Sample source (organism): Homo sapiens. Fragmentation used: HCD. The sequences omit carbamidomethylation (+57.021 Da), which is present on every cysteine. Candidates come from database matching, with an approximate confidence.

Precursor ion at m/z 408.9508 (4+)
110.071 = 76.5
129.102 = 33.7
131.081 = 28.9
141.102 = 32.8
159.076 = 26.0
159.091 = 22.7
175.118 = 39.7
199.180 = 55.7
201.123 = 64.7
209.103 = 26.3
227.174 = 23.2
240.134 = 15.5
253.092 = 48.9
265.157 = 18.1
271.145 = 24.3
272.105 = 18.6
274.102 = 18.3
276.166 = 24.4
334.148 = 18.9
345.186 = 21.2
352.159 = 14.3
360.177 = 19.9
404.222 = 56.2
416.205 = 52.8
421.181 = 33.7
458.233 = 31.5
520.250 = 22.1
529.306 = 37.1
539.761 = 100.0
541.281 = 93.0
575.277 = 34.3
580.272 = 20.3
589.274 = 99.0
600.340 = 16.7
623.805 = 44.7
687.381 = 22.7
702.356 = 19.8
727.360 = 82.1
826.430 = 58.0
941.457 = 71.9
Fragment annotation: y1 (175.118) | y2 (276.166) | y3 (404.222) | y4 (541.281) | y4 2+ (271.145) | y5 (727.360) | y6 (826.430) | y7 (941.457) | y8 2+ (539.761) | y8 3+ (360.177) | y9 2+ (575.277) | y10 2+ (623.805) | y10 3+ (416.205) | b2 (159.076) | b3 (274.102) | a2 (131.081) | int. AH (209.103) | int. HD (253.092) | int. HDV (352.159) | int. PAHD (421.181) | int. PAHDV (520.250) | immonium H (110.071) | immonium W (159.091)
Proposed sequence: TGDIPAHDVWHQTR, 99%
Calculated mass: 1631.7805 Da | Error: -3.9 ppm | Cleavages seen: 12 of 13 | Organism: Homo sapiens | Observed mass: 1631.774 Da | Order taken from the database: T1-G2